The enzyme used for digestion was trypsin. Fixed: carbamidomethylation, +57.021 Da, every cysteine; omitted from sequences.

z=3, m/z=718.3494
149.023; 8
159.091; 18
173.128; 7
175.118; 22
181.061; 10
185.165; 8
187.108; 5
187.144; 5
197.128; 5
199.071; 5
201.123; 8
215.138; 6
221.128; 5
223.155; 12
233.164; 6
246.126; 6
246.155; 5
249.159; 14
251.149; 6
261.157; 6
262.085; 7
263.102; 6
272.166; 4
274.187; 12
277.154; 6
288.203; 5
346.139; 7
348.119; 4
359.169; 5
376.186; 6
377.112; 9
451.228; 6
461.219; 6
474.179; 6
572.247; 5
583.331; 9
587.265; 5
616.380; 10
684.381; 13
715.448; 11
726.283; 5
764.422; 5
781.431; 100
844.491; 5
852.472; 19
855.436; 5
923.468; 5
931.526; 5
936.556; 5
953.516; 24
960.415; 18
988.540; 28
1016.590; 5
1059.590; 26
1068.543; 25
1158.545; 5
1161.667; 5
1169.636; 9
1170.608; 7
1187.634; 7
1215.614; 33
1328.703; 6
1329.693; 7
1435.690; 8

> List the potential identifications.
* NM(ox)DYSVVIFDTAPTGHTLR: firm, 99%

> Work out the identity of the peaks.
m/z 175.118: y1
m/z 288.203: y2
m/z 583.331: y5
m/z 684.381: y6
m/z 781.431: y7
m/z 852.472: y8
m/z 953.516: y9
m/z 1068.543: y10
m/z 1215.614: y11
m/z 1328.703: y12
m/z 262.085: b2
m/z 377.112: b3
m/z 726.283: b6
m/z 187.108: int SV
m/z 187.144: int TL-CO
m/z 197.128: int TL-H2O
m/z 215.138: int TL
m/z 263.102: int FD
m/z 376.186: int IFD

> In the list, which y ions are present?
y1, y2, y5, y6, y7, y8, y9, y10, y11 and y12.

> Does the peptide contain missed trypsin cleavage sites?
Zero.